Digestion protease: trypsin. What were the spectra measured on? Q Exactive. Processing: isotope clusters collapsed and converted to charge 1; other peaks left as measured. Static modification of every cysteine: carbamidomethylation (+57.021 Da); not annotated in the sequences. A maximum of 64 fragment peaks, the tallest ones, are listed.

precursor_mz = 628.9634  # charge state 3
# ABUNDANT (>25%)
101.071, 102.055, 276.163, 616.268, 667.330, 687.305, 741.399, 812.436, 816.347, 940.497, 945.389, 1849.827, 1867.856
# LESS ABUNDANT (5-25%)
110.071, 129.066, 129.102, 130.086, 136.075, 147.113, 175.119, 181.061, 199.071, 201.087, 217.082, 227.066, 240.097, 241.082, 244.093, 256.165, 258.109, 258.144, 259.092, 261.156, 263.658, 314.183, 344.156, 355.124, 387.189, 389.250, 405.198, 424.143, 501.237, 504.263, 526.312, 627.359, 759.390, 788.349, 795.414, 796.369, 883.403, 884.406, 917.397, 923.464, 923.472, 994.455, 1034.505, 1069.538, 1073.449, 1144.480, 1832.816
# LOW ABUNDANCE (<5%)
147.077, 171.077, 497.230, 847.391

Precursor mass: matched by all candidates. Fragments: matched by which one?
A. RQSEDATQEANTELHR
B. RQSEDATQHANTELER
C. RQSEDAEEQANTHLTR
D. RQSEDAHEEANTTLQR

Choice C, RQSEDAEEQANTHLTR. b and y ions matched: 6 for A, 6 for B, 19 for C and 5 for D.

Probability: 99%
Fragment matches: y1 +R at 175.119 | y2 +T at 276.163 | y3 +L at 389.250 | y4 +H at 526.312 | y4++ at 263.658 | y5 +T at 627.359 | y5++ at 314.183 | y6 +N at 741.399 | y7 +A at 812.436 | y8 +Q at 940.497 | y9 +E at 1069.538 | b4 at 501.237 | b5 +D at 616.268 | b6 +A at 687.305 | b6++ at 344.156 | b7 +E at 816.347 | b8 +E at 945.389 | b9 +Q at 1073.449 | b10 +A at 1144.480 | y7-NH3 at 795.414 | y8-NH3 at 923.472 | a7 at 788.349 | a8 at 917.397 | internal SE-H2O at 199.071 | internal AE at 201.087 | internal SE at 217.082 | internal EQ-H2O at 240.097 | internal EE-H2O at 241.082 | internal EQ at 258.109 | internal EE at 259.092 | Imm-Q at 101.071 | Imm-E at 102.055 | Imm-H at 110.071